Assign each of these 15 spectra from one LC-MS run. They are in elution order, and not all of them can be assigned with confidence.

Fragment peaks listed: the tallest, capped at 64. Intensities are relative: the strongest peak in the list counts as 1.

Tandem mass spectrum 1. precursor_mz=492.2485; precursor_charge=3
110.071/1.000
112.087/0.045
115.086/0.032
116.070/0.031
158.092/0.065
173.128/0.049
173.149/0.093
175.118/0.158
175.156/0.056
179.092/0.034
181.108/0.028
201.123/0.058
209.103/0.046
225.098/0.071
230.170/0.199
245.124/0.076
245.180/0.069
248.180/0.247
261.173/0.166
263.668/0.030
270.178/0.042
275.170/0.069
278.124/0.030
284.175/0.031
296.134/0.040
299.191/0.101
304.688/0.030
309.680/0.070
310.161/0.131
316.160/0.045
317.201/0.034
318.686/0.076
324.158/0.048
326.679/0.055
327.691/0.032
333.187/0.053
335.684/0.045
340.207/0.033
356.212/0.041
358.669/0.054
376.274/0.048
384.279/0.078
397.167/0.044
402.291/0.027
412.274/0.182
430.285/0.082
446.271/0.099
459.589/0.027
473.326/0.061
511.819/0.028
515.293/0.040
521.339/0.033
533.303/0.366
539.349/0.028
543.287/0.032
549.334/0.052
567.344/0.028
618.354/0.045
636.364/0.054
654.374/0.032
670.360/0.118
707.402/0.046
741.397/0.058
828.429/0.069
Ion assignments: y1 (175.118), y3 (333.187), y4 (446.271), y5 (533.303), y6 (670.360), y6 2+ (335.684), y7 (741.397), y8 (828.429), b1 (397.167), b3 2+ (324.158), y1-NH3 (158.092), y2-NH3 (245.124), y3-NH3 (316.160), y5-H2O (515.293), y6-H2O 2+ (326.679), b2-H3PO4 (412.274), b3-H3PO4 (549.334), b3-H3PO4 2+ (275.170), b4-H3PO4 (636.364), b4-H3PO4 2+ (318.686), b4-H2O 2+ (358.669), b5-H3PO4 (707.402), precursor-H3PO4 3+ (459.589), int SL-CO (173.128), int AH-CO (181.108), int SL (201.123), int AH (209.103), int HS (225.098), int HSA-H2O (278.124), int HSA (296.134), imm(H) (110.071), imm(R-NH3) (112.087), intact tag (230.170)
First choice: (tmt)-S(ph)LHSAHSLASR - 0.98
Chemical formula: C56[13C]4H101N19[15N]O21P
Theoretical neutral mass: 1473.7292 Da
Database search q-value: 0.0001

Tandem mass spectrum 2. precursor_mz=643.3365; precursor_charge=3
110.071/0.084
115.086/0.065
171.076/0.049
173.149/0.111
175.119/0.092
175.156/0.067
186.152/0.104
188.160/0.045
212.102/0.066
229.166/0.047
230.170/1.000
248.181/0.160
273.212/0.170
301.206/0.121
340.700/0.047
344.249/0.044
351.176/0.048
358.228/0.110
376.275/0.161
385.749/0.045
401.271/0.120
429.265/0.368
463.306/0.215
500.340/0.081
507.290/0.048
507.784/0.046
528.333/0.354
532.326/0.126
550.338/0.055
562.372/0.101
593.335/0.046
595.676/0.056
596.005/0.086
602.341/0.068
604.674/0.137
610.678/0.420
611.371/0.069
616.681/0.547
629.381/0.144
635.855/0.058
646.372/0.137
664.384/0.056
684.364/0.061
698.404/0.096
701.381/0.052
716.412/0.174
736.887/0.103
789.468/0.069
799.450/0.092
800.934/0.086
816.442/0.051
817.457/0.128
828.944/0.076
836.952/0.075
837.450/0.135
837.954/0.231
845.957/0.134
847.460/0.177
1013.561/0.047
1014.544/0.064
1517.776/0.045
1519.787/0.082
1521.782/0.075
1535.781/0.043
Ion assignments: y1 (376.275), y2 (463.306), b1 (301.206), b2 (358.228), b3 (429.265), b4 (528.333), b5 (629.381), b6 (716.412), b7 (817.457), y3-H3PO4 (532.326), y4-H3PO4 (646.372), y7-H3PO4 (1013.561), y7-H3PO4 2+ (507.290), y11-H3PO4 2+ (701.381), b5-H2O (611.371), b6-H2O (698.404), b7-H2O (799.450), b12-H3PO4 2+ (684.364), a1 (273.212), a3 (401.271), a4 (500.340), a7 (789.468), precursor-H3PO4 3+ (610.678), intact tag (230.170)
First choice: (tmt)-AGAVTSTPNRNS(ph)SK(tmt) - 0.80; alternatively (tmt)-AGAVTST(ph)PNRNSSK(tmt) - 0.15
Same sequence; the site is what is uncertain.

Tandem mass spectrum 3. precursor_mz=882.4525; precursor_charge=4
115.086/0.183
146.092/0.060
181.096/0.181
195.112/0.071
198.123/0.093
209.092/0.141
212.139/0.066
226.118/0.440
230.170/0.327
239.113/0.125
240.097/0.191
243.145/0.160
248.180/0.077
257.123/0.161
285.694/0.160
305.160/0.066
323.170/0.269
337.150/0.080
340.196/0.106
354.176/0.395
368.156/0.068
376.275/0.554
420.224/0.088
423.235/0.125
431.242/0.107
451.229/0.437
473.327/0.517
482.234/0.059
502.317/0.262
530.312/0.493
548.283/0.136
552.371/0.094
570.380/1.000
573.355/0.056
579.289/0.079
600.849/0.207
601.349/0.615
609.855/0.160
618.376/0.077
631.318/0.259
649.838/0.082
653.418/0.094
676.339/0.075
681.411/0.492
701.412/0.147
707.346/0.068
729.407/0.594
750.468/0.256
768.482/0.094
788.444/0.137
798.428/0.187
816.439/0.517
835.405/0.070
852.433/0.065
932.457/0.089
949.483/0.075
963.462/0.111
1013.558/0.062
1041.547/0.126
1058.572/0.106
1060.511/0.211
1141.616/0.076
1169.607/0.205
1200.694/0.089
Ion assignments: y1 (376.275), y2 (473.327), y3 (570.380), y3 2+ (285.694), y9 2+ (649.838), b3 (431.242), b4 (530.312), b5 (601.349), b6 (729.407), b7 (816.439), b9 (1041.547), b10 (1169.607), y3-H2O (552.371), y4-H3PO4 (653.418), y5-H3PO4 (750.468), y9-H3PO4 (1200.694), y9-H3PO4 2+ (600.849), b7-H2O (798.428), a4 (502.317), a5 (573.355), a6 (701.412), a7 (788.444), a9 (1013.558), a10 (1141.616), int PP (195.112), int PQ-CO (198.123), int PQ (226.118), int QQ (257.123), int QPP (323.170), int PQQ (354.176), int QPPP (420.224), int PQQP (451.229), int PQQQ (482.234), int PQQPP (548.283), int PPQQQ (579.289), int PPPQQQ (676.339), int PPQQQQ (707.346), intact tag (230.170)
First choice: (tmt)-GSGVAQSPQQPPPQQQQQQPPQQPT(ph)PPK(tmt) - 0.90
Chemical formula: C144[13C]8H243N42[15N]2O50P
Theoretical neutral mass: 3525.7771 Da
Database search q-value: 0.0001

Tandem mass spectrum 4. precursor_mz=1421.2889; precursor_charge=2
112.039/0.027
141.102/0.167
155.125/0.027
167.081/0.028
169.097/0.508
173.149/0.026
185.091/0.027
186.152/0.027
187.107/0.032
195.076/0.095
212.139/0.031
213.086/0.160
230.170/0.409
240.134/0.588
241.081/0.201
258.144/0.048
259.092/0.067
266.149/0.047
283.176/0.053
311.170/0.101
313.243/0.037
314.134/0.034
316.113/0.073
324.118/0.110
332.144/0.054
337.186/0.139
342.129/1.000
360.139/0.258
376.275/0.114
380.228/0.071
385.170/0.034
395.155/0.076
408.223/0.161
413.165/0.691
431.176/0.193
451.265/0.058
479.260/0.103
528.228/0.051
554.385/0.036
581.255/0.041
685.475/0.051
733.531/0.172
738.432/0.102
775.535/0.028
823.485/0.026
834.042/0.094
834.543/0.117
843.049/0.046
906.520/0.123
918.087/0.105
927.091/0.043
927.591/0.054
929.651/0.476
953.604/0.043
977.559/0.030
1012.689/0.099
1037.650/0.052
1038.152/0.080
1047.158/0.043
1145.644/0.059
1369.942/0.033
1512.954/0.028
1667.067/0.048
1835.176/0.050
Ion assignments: y1 (376.275), y2 (733.531), y4 (929.651), b2 (259.092), b3 (360.139), b4 (431.176), b5 (528.228), y5-H3PO4 (1012.689), y6-H3PO4 (1369.942), y9-H3PO4 (1667.067), y11-H3PO4 (1835.176), y11-H3PO4 2+ (918.087), y12-H3PO4 2+ (953.604), y14-H3PO4 2+ (1037.650), b2-H2O (241.081), b3-H2O (342.129), b4-H2O (413.165), b6-H2O (581.255), a3 (332.144), int AP-CO (141.102), int AP (169.097), int APA (240.134), int PAP (266.149), int APAA (311.170), int PAAP (337.186), int PAAPA (408.223), int PAAPAA (479.260), int PVK(tmt) (554.385), int PAPAEK(tmt) (823.485), intact tag (230.170), y14-H3PO4 2+ isotope (1038.152)
First choice: (ac)-SETAPAAPAAPAPAEK(tmt)T(ph)PVK(tmt)K(tmt) - 0.99
Chemical formula: C116[13C]12H213N27[15N]3O39P
Theoretical neutral mass: 2840.5657 Da
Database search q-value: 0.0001

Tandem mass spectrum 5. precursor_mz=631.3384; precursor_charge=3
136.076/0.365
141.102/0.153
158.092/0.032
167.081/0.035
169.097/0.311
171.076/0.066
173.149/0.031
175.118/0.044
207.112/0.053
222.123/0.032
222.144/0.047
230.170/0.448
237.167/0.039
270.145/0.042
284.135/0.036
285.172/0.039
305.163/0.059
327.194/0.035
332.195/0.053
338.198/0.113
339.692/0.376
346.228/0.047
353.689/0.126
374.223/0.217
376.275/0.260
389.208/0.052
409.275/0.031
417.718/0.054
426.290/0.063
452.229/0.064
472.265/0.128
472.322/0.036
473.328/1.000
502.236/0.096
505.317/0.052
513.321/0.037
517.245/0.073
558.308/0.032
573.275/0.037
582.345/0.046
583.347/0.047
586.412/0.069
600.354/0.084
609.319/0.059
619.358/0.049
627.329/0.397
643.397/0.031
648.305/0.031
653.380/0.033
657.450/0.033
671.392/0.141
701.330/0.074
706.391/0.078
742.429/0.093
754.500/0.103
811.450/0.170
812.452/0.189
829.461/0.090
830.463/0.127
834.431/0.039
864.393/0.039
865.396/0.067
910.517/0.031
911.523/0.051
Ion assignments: y1 (376.275), y2 (473.328), y2 2+ (237.167), y3 (586.412), y4 (657.450), y5 (754.500), b2 (374.223), b4 (558.308), b5-H3PO4 (627.329), a2 (346.228), int TPA (270.145), intact tag (230.170)
First choice: (tmt)-GSPSS(ph)PAGSTPAIPK(tmt) - 0.75; alternatively (tmt)-GSPSSPAGST(ph)PAIPK(tmt) - 0.20; alternatively (tmt)-GSPSSPAGS(ph)TPAIPK(tmt) - 0.05
Same sequence; the site is what is uncertain.

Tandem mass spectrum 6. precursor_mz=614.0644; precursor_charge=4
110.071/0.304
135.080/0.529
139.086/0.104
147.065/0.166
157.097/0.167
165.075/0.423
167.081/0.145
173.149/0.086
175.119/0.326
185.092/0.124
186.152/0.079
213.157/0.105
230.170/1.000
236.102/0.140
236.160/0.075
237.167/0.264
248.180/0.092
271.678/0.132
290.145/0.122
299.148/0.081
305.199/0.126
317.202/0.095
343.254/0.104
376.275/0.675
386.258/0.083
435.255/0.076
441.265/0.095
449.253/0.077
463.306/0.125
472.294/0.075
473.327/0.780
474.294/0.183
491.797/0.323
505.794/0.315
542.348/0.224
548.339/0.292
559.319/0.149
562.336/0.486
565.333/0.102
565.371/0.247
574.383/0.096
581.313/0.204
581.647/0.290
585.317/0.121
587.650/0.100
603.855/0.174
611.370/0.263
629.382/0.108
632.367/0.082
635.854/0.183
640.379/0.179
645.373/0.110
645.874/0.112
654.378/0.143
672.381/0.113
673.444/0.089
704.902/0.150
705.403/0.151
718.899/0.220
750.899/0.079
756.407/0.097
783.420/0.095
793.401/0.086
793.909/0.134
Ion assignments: y1 (376.275), y2 (473.327), y2 2+ (237.167), b1 (317.202), b6 2+ (449.253), b7 2+ (505.794), b8 2+ (562.336), b9 2+ (635.854), b11 2+ (750.899), y3-H3PO4 (542.348), y3-H3PO4 2+ (271.678), y4-H3PO4 (629.382), b3-NH3 (585.317), intact tag (230.170)
First choice: (tmt)-SERPPTILM(ox)TEEPSS(ph)PK(tmt) - 0.98
Chemical formula: C97[13C]8H176N23[15N]2O37PS
Theoretical neutral mass: 2452.2326 Da

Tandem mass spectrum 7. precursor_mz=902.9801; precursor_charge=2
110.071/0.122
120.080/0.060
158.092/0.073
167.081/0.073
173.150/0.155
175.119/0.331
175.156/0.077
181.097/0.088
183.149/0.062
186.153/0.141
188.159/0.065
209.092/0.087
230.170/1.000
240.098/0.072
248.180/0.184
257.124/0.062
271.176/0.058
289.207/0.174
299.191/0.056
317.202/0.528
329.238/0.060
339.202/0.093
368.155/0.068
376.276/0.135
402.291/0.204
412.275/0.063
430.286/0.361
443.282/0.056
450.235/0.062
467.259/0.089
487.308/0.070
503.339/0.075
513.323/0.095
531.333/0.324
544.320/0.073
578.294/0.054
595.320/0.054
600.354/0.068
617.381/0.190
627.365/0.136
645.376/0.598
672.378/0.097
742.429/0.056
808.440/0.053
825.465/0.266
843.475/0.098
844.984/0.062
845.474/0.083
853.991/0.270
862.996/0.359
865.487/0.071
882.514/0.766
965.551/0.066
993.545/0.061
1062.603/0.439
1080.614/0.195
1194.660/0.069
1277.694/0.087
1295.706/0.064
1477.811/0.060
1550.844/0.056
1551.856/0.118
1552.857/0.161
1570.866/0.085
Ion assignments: y1 (175.119), y4 (544.320), y5 (672.378), y7 (882.514), b1 (317.202), b2 (430.286), b3 (531.333), b4 (645.376), b5 (742.429), y1-NH3 (158.092), y2-NH3 (271.176), y7-NH3 (865.487), y8-H3PO4 (965.551), y9-H3PO4 (1062.603), y11-H3PO4 (1277.694), b2-H2O (412.275), b3-H2O (513.323), b4-H2O (627.365), b6-H3PO4 (825.465), a1 (289.207), a2 (402.291), a3 (503.339), a4 (617.381), precursor-H3PO4 2+ (853.991), int QQ (257.124), int PIQ (339.202), int PIQQ (467.259), int PIQQQ (595.320), intact tag (230.170)
First choice: (tmt)-SLTNPT(ph)PIQQQLR - 0.99
Chemical formula: C72[13C]4H131N21[15N]O26P
Theoretical neutral mass: 1803.9447 Da
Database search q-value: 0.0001

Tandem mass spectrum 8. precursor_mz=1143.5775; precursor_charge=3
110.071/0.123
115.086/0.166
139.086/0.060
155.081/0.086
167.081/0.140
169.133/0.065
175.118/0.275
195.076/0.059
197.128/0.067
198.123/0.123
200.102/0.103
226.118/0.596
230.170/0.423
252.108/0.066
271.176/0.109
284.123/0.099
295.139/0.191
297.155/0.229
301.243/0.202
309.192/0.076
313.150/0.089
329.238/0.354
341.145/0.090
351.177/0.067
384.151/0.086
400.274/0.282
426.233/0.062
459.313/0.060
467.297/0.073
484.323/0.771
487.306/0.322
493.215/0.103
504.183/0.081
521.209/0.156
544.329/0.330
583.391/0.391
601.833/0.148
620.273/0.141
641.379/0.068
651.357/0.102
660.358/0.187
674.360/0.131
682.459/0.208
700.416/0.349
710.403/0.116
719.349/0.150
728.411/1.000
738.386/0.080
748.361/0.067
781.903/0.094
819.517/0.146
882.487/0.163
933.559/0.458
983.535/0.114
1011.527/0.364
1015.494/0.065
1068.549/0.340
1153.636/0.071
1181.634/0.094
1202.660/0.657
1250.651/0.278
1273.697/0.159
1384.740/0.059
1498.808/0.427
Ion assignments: y1 (175.118), y4 (484.323), y5 (583.391), y6 (682.459), y7 (819.517), y8 (933.559), y11 (1202.660), y11 2+ (601.833), y12 (1273.697), y14 (1498.808), b1 (329.238), b2 (400.274), b3 (487.306), b4 (544.329), b5 (641.379), b6 (728.411), b8 (882.487), b9 (1011.527), b10 (1068.549), b11 (1181.634), y2-NH3 (271.176), y4-NH3 (467.297), y13-NH3 (1384.740), b6-H2O (710.403), b12-H3PO4 (1250.651), a1 (301.243), a3 (459.313), a6 (700.416), a9 (983.535), a11 (1153.636), int GP (155.081), int VP-CO (169.133), int VP (197.128), int PQ-CO (198.123), int AQ (200.102), int PQ (226.118), int NH (252.108), int PGE (284.123), int PQS-H2O (295.139), int QAP (297.155), int PQS (313.150), int PGEG (341.145), int NHV (351.177), int PGDN (384.151), int PGDNH (521.209), int PGDNHV (620.273), imm(H) (110.071), intact tag (230.170)
First choice: (tmt)-VASGPSPGEGIS(ph)PQSAQAPQAPGDNHVVPVLR - 0.95
Chemical formula: C142[13C]4H236N42[15N]O50P
Theoretical neutral mass: 3427.7088 Da

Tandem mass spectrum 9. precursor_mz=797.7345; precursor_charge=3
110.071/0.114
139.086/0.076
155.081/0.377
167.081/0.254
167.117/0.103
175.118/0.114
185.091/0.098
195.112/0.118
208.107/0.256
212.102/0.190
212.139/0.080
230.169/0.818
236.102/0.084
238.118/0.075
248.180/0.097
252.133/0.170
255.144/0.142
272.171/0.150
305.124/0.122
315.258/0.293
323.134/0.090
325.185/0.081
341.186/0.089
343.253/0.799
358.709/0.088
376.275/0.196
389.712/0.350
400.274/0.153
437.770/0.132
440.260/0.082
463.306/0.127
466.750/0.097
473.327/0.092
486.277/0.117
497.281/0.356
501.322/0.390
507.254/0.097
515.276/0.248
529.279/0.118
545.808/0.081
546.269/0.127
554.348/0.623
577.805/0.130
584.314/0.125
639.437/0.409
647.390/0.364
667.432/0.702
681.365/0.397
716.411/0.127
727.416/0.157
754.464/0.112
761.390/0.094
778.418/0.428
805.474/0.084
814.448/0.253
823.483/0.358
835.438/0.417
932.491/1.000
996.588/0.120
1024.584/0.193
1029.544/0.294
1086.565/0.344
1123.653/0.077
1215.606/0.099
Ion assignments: y1 (175.118), y2 (272.171), y4 (440.260), y5 (497.281), y6 (584.314), y7 (681.365), y7 2+ (341.186), y8 (778.418), y8 2+ (389.712), y9 (835.438), y10 (932.491), y10 2+ (466.750), y11 (1029.544), y11 2+ (515.276), y12 (1086.565), y13 (1215.606), b1 (343.253), b3 (554.348), b4 (667.432), b5 (754.464), y2-NH3 (255.144), y8-NH3 (761.390), b6-H3PO4 (823.483), a1 (315.258), a4 (639.437), int GP (155.081), int PS-H2O (167.081), int PP-CO (167.117), int PS (185.091), int PP (195.112), int PN (212.102), int GPP (252.133), int PNL (325.185), int PPSGPA (507.254), intact tag (230.169)
First choice: (tmt)-LPNLSS(ph)PSAEGPPGPPSGPAPR - 0.90; alternatively (tmt)-LPNLS(ph)SPSAEGPPGPPSGPAPR - 0.05
Same sequence; the site is what is uncertain.
Chemical formula: C99[13C]4H165N27[15N]O35P
Theoretical neutral mass: 2390.1834 Da
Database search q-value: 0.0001

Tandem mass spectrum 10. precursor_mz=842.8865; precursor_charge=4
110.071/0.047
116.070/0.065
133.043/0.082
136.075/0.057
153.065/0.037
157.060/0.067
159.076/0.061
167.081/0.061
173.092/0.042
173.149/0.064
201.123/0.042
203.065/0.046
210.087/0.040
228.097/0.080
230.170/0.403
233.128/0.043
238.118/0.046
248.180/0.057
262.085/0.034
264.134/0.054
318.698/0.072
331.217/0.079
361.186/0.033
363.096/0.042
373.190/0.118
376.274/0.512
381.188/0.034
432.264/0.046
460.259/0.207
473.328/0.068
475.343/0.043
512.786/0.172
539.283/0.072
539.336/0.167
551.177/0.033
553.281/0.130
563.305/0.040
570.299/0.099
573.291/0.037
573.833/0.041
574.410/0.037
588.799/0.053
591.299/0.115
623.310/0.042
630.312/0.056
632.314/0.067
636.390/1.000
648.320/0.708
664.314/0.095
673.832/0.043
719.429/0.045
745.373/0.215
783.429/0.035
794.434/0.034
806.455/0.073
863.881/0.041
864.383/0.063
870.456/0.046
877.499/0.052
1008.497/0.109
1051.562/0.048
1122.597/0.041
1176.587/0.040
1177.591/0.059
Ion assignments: y1 (376.274), y2 (539.336), y3 (636.390), y3 2+ (318.698), y4 (783.429), y5 (870.456), b1 (331.217), b2 (460.259), b3 (591.299), b4 (648.320), b5 (745.373), y4-CH4SO (719.429), y5-CH4SO (806.455), y6-CH4SO (877.499), y8-CH4SO (1051.562), y9-CH4SO (1122.597), b3-H2O (573.291), b4-H2O (630.312), b8-H3PO4 (1008.497), b10-H3PO4 (1176.587), a2 (432.264), a3 (563.305), int AS (159.076), int SI (201.123), int SD (203.065), int TC(cam) (262.085), int C(cam)SD (363.096), imm(C(cam)) (133.043), imm(Y) (136.075), intact tag (230.170)
First choice: (tmt)-TEMGPPPS(ph)PASTC(cam)SDASSIASSASM(ox)PYK(tmt) - 0.90
Chemical formula: C132[13C]8H225N32[15N]2O53PS3
Theoretical neutral mass: 3367.5065 Da

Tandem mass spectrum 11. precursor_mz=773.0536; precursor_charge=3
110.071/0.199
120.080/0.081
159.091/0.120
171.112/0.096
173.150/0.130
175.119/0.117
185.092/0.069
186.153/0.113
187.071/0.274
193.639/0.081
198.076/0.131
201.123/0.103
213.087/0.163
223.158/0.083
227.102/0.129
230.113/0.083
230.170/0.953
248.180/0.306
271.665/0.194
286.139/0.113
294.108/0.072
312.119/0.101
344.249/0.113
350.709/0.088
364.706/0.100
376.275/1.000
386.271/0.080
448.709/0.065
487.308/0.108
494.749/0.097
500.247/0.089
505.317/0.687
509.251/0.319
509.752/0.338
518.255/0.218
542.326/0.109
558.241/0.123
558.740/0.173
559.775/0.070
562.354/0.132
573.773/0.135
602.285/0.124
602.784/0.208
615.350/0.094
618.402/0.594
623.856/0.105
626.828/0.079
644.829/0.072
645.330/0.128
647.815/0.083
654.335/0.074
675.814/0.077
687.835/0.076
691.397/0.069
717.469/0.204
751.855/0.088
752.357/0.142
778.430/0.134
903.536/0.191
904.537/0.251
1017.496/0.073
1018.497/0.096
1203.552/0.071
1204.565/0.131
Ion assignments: y1 (376.275), y2 (505.317), y3 (618.402), y4 (717.469), y6 (903.536), b1 (386.271), b1 2+ (193.639), b7 2+ (558.241), y2-H2O (487.308), b3-H3PO4 (542.326), b3-H3PO4 2+ (271.665), b4-H3PO4 2+ (364.706), b7-H3PO4 (1017.496), b7-H3PO4 2+ (509.251), b8-H3PO4 2+ (573.773), b9-H3PO4 (1203.552), b9-H3PO4 2+ (602.285), b12-H3PO4 2+ (751.855), int GI (171.112), int EG (187.071), int GEV (286.139), imm(W) (159.091), intact tag (230.170), b7-H3PO4 2+ isotope (509.752), b12-H3PO4 2+ isotope (752.357)
First choice: (tmt)-RSS(ph)WSSDEGIGEVLEK(tmt) - 0.65; alternatively (tmt)-RS(ph)SWSSDEGIGEVLEK(tmt) - 0.30
Same sequence; the site is what is uncertain.

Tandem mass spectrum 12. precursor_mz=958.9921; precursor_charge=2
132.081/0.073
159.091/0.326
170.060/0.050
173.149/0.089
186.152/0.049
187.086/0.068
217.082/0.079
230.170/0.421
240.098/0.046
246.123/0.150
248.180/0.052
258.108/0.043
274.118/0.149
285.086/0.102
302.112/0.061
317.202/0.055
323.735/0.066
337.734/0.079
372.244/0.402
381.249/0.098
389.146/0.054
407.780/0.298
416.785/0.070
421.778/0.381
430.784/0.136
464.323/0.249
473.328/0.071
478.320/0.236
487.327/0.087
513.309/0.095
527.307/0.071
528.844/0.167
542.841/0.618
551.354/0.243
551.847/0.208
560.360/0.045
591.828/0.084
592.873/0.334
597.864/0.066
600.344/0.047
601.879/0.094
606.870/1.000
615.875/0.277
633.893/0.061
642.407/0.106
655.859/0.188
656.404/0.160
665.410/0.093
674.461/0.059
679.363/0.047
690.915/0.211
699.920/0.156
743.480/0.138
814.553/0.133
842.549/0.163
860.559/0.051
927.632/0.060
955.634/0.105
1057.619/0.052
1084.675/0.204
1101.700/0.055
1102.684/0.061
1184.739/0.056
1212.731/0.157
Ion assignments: b1 (317.202), b2 (674.461), b6 2+ (591.828), b7 2+ (655.859), y2-H2O (217.082), b3-H3PO4 (743.480), b4-H3PO4 (842.549), b5-H3PO4 (955.634), b6-H3PO4 (1084.675), b6-H3PO4 2+ (542.841), b7-H3PO4 (1212.731), b7-H3PO4 2+ (606.870), b8-H3PO4 2+ (656.404), b9-H3PO4 2+ (699.920), int SWD (389.146), imm(W) (159.091), intact tag (230.170)
First choice: (tmt)-SK(tmt)S(ph)VIEQVSWDT - 0.99
Chemical formula: C76[13C]8H136N17[15N]2O29P
Theoretical neutral mass: 1915.9698 Da

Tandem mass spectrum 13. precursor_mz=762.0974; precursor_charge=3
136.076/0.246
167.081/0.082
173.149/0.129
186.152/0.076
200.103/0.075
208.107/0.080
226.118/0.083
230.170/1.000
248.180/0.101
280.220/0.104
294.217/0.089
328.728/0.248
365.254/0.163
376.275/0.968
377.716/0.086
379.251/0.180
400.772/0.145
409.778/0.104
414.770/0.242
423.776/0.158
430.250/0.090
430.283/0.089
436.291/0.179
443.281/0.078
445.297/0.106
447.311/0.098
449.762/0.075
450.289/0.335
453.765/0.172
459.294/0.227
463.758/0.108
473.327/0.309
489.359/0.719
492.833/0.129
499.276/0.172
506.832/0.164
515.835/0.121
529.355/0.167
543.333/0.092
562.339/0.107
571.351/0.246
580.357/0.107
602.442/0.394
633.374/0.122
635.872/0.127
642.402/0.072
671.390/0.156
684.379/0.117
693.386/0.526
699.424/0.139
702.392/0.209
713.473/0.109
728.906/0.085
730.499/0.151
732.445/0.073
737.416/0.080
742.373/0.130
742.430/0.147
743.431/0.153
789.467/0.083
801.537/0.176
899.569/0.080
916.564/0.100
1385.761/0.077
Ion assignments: y1 (376.275), y2 (489.359), y3 (602.442), y4 (730.499), y5 (801.537), y6 (916.564), b1 2+ (294.217), b2 2+ (377.716), b4 2+ (463.758), b5 2+ (499.276), b9 2+ (742.373), y4-NH3 (713.473), b2-H3PO4 2+ (328.728), b3-H3PO4 2+ (379.251), b4-H3PO4 2+ (414.770), b5-H3PO4 (899.569), b5-H3PO4 2+ (450.289), b6-H3PO4 2+ (506.832), b7-H3PO4 2+ (571.351), b8-H3PO4 2+ (635.872), b9-H3PO4 (1385.761), b9-H3PO4 2+ (693.386), b10-H3PO4 2+ (728.906), int AQ (200.103), intact tag (230.170)
First choice: (tmt)-K(tmt)S(ph)TAALEEDAQILK(tmt) - 0.98
Chemical formula: C89[13C]12H174N20[15N]3O33P
Theoretical neutral mass: 2283.2696 Da
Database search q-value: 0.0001

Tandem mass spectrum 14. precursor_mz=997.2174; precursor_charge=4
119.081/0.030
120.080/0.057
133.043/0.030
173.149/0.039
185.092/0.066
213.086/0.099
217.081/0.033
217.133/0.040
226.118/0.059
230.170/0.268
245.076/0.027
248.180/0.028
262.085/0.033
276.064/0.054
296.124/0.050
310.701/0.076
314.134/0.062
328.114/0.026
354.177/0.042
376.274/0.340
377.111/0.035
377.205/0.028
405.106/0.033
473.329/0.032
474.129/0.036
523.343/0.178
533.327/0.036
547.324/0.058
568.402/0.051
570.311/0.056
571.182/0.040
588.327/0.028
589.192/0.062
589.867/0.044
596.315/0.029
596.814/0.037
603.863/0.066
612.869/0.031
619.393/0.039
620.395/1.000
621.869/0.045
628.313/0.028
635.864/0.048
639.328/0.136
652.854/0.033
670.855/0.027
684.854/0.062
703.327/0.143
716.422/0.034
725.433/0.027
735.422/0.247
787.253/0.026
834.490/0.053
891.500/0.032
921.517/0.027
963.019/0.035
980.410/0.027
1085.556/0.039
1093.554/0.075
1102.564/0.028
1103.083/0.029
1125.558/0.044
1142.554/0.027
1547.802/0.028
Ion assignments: y1 (376.274), y2 (523.343), y3 (620.395), y3 2+ (310.701), y4 (735.422), y5 (834.490), y6 (921.517), b1 (377.205), b6 2+ (628.313), b7 2+ (684.854), b3-CH4SO (570.311), b4-H3PO4 (703.327), b7-H3PO4 2+ (635.864), b15-H3PO4 2+ (1125.558), int DP-CO (185.092), int DP (213.086), int DT (217.081), int PQ (226.118), int DE (245.076), int TC(cam) (262.085), int C(cam)D (276.064), int PDT-H2O (296.124), int PDT (314.134), int DPD (328.114), int PQQ (354.177), int DTC(cam) (377.111), int C(cam)DE (405.106), int PK(tmt)L (568.402), int PDTC(cam)D (589.192), imm(F) (120.080), imm(C(cam)) (133.043), intact tag (230.170)
First choice: (tmt)-M(ox)QES(ph)PK(tmt)LPQQSYNFDPDTC(cam)DESVDPFK(tmt) - 0.90
Chemical formula: C162[13C]12H265N37[15N]3O60PS2
Theoretical neutral mass: 3984.8407 Da
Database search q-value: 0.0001

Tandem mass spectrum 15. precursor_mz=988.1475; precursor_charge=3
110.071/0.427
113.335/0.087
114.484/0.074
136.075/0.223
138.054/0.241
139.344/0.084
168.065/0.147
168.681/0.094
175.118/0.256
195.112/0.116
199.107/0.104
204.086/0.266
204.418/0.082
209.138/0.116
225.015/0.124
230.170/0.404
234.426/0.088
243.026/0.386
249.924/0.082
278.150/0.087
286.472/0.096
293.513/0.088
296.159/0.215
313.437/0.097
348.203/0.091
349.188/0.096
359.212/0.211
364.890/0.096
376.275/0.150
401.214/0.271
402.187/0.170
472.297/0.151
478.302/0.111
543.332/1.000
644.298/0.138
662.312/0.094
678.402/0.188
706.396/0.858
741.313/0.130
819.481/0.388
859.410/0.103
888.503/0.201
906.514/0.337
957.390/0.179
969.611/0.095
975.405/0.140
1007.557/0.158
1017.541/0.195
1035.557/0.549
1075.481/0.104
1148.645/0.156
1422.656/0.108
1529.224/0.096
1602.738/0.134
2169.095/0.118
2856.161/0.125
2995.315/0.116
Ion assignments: y1 (175.118), y3 (401.214), y6 (662.312), b1 (359.212), b2 (472.297), b3 (543.332), b4 (706.396), b5 (819.481), b6 (906.514), b7 (1035.557), b8 (1148.645), y6-H2O (644.298), y9-H3PO4 (975.405), b6-H2O (888.503), b7-H2O (1017.541), a4 (678.402), a7 (1007.557), int PP (195.112), int PT (199.107), int PPT-H2O (278.150), int PPT (296.159), int PLH (348.203), imm(H) (110.071), imm(Y) (136.075), intact tag (230.170)
First choice: (tmt)-ELAYLSELPPTPLHVS(ph)EDSSSPER - 0.40; alternatively (tmt)-ELAYLSELPPTPLHVSEDSSS(ph)PER - 0.30; alternatively (tmt)-ELAYLSELPPTPLHVSEDS(ph)SSPER - 0.15; alternatively (tmt)-ELAYLSELPPTPLHVSEDSS(ph)SPER - 0.10
Same sequence; the site is what is uncertain.

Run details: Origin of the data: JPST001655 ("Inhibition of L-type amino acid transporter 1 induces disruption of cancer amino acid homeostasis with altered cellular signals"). Sampled organism(s): Homo sapiens. Phosphoproteomics of three human biliary tract cancer cell lines treated briefly with the LAT1 inhibitor JPH203 versus untreated controls. Cells were treated for 15 or 30 minutes to find immediate phosphorylation signaling changes. Experimental condition: material: biliary tract cancer cells; strain: KKU-100; time: 15 min; extract: Fe(III)-IMAC phosphopeptide enrichment. Protein cleavage by trypsin. MS/MS acquired on Q Exactive.